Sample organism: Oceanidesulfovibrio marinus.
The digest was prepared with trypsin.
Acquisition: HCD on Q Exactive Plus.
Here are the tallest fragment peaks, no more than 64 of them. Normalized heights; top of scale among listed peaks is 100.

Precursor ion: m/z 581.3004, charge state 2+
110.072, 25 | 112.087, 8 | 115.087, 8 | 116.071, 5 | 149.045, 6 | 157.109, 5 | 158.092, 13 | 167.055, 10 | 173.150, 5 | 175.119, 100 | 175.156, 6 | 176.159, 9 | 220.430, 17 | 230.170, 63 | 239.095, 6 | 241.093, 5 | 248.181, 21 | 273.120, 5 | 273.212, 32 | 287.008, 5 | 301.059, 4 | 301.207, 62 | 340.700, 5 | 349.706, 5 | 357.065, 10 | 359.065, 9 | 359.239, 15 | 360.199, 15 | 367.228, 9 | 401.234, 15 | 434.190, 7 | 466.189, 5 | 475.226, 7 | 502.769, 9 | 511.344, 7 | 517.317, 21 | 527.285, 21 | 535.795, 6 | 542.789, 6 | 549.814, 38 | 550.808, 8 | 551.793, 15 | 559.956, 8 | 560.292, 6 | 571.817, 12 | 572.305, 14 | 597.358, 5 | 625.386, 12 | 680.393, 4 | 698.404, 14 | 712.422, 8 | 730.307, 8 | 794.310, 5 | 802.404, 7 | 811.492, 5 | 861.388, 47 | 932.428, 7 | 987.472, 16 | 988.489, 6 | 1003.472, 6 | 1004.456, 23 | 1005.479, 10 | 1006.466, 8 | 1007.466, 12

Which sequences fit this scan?
(tmt)-APLNSC(cam)DR - high, 99%

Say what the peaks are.
175.119 -> y1, 861.388 -> y7, 301.207 -> b1, 511.344 -> b3, 625.386 -> b4, 712.422 -> b5, 987.472 -> b7, 157.109 -> y1-H2O, 158.092 -> y1-NH3, 273.120 -> y2-NH3, 273.212 -> a1, 112.087 -> R-NH3 immonium, 230.170 -> tag ion

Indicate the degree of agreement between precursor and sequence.
Error in ppm: +4.4 (calculated m/z 581.2978).